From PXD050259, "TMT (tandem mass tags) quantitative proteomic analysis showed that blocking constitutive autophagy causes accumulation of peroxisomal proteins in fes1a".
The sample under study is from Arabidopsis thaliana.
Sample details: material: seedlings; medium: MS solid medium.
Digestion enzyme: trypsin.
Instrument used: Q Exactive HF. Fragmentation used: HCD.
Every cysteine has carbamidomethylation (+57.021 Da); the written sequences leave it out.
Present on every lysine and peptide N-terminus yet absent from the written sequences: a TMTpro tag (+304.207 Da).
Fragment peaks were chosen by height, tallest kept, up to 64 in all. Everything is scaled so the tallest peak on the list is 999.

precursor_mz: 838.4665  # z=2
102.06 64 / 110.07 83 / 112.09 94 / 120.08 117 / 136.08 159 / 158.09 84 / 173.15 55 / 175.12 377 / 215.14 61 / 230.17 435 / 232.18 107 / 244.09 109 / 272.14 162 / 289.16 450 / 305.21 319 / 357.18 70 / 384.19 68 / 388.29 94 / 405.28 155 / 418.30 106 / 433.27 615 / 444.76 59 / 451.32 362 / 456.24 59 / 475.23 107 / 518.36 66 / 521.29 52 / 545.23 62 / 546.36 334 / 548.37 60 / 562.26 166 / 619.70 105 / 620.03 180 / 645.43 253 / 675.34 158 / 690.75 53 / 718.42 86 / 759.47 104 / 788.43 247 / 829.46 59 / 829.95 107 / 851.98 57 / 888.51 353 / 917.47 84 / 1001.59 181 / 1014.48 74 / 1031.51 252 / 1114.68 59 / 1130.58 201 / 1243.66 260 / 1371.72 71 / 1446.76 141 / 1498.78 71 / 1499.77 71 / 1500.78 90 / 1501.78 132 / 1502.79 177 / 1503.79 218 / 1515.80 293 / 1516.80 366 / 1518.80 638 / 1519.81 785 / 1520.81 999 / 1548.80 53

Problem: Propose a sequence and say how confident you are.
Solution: QLVNEIISGENR, high

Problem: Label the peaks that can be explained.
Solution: 102.06 immonium E; 112.09 immonium R-NH3; 158.09 y(1)-NH3; 175.12 y(1); 244.09 internal-NE; 272.14 y(2)-NH3; 289.16 y(2); 305.21 cleaved tag; 357.18 internal-NEI; 405.28 a(1); 433.27 b(1); 456.24 internal-LVNE; 475.23 y(4); 518.36 a(2); 545.23 y(5)-NH3; 546.36 b(2); 562.26 y(5); 645.43 b(3); 675.34 y(6); 759.47 b(4); 788.43 y(7); 829.46 p-H2O++; 829.95 p-NH3++; 888.51 b(5); 917.47 y(8); 1001.59 b(6); 1014.48 y(9)-NH3; 1031.51 y(9); 1114.68 b(7); 1130.58 y(10); 1243.66 y(11)

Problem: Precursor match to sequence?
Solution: Since the calculated m/z is 838.4685, the error works out to -2.4 ppm.

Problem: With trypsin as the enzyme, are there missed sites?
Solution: None were missed.